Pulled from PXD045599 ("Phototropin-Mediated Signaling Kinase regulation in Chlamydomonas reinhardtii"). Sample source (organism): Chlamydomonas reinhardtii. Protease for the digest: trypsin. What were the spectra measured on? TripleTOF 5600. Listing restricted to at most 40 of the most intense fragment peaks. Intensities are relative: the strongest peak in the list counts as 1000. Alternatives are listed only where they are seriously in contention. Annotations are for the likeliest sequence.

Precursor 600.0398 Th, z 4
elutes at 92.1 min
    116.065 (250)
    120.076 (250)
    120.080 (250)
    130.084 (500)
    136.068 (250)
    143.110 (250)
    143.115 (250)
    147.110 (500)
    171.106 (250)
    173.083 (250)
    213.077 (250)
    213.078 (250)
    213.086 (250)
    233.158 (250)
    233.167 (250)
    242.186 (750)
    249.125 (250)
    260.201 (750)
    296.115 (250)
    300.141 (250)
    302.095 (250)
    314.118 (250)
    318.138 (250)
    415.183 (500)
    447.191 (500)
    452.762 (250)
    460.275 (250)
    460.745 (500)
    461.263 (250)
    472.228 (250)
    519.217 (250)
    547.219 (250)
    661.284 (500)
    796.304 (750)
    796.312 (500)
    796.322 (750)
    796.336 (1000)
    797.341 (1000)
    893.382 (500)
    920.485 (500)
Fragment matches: 260.201 is y2+ +LK, 460.275 is y4+ +AE, 920.485 is y8+, 460.745 is y8++, 447.191 is b4+, 796.312 is b7+ +SFD, 893.382 is b8+ +P, 130.084 is y1-NH3+, 300.141 is b3-H2O+, 120.080 is F immonium
Peptide call: YPGESFDPLGLADDPDTFAELK (prob. 90%)
Precursor mass error: +10.0 ppm
Specificity: one end was not made by the enzyme